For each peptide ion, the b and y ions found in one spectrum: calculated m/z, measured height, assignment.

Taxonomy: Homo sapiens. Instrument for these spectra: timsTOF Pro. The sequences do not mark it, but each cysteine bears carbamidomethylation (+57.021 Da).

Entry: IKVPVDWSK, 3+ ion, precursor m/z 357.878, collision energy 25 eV
234.145; 10000 y2
242.186; 3950 b2
341.255; 6304 b3
420.224; 5210 y3
438.307; 3950 b4
479.771; 840 y8++
535.251; 7563 y4
634.320; 3613 y5
731.372; 3613 y6

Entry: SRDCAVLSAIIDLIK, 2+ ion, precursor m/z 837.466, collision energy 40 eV
260.197; 10000 y2
359.167; 5376 b3
373.281; 5483 y3
488.308; 9033 y4
519.198; 1183 b4
590.235; 1075 b5
601.392; 5483 y5
689.304; 3979 b6
714.476; 3333 y6
785.513; 1183 y7
802.388; 4731 b7
872.545; 2151 y8
889.420; 3225 b8
960.457; 1183 b9
985.629; 2366 y9
1073.541; 2258 b10
1155.735; 4302 y11
1301.652; 1075 b12
1414.736; 4731 b13
1527.820; 2258 b14

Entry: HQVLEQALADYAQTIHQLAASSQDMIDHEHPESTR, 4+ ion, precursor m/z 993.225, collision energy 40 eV
266.125; 10000 b2
478.277; 7544 b4
496.731; 8599 y8++
589.294; 1930 y5
726.353; 7192 y6
806.416; 10000 b7

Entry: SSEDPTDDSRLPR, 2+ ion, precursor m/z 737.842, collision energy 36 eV
272.172; 10000 y2
516.194; 2404 b5
628.389; 4807 y5
732.268; 4038 b7
743.416; 4712 y6
959.490; 3557 y8
1056.543; 4905 y9

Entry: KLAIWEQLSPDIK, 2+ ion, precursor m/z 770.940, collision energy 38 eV
260.197; 4751 y2
313.223; 3438 b3
375.224; 3062 y3
426.307; 10000 b4
472.277; 9375 y4
559.309; 6187 y5
612.387; 2375 b5
672.393; 4624 y6
741.429; 2063 b6
800.451; 3625 y7
869.488; 2749 b7
929.494; 2812 y8
982.572; 625 b8
1069.604; 2250 b9
1115.573; 2625 y9
1228.657; 2749 y10
1281.684; 2749 b11
1394.768; 2500 b12
1412.778; 1562 y12